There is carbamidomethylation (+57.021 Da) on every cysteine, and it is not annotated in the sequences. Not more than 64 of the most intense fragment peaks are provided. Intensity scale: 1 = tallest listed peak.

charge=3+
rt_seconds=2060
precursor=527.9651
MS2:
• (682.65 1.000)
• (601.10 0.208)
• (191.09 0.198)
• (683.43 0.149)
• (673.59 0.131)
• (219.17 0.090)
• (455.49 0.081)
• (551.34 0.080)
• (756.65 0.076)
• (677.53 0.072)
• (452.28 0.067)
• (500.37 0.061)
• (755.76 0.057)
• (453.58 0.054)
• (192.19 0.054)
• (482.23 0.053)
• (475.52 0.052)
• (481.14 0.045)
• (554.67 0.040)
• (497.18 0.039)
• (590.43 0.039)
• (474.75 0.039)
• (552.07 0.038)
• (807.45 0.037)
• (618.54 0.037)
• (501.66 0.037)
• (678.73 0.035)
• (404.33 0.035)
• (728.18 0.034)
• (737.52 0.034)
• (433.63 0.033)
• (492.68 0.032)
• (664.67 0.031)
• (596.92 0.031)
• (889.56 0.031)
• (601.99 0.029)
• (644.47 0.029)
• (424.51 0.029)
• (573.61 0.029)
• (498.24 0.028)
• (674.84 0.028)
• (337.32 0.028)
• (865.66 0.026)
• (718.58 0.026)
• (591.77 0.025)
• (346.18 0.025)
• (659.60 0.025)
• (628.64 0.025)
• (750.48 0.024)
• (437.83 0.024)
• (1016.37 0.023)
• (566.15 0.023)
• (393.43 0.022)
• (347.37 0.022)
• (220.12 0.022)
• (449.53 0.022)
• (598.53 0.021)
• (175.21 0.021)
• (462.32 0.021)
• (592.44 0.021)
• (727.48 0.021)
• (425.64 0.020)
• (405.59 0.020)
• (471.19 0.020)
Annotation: 475.52 [y4+], 590.43 [y5+ +D], 737.52 [y6+ +F], 865.66 [y7+ +K], 551.34 [y9++ +VH], 601.10 [y10++ +V], 682.65 [y11++ +Y], 455.49 [y11+++], 219.17 [b2+ +AF], 673.59 [y11-H2O++], 191.09 [a2+]
Likeliest peptide: AFYVVHKFDKLSK
Confidence in the match: firm, 99%
Lower-ranked matches: none close
Molecular formula: C77H116N18O18; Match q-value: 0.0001; Measured neutral mass: 1580.873 Da

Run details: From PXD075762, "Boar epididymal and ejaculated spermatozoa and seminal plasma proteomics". Sample species: Sus scrofa domesticus. Sample details: strain: Pietrain; material: epididymal spermatozoa; health: mature fertile; fraction: gel band 14; extract: SDS extraction, SDS-PAGE in-gel tryptic digest. Protease for the digest: trypsin. MS2 spectra: CID, acquired on LTQ Orbitrap Velos. The fragment scans are low resolution (about ±0.5 m/z).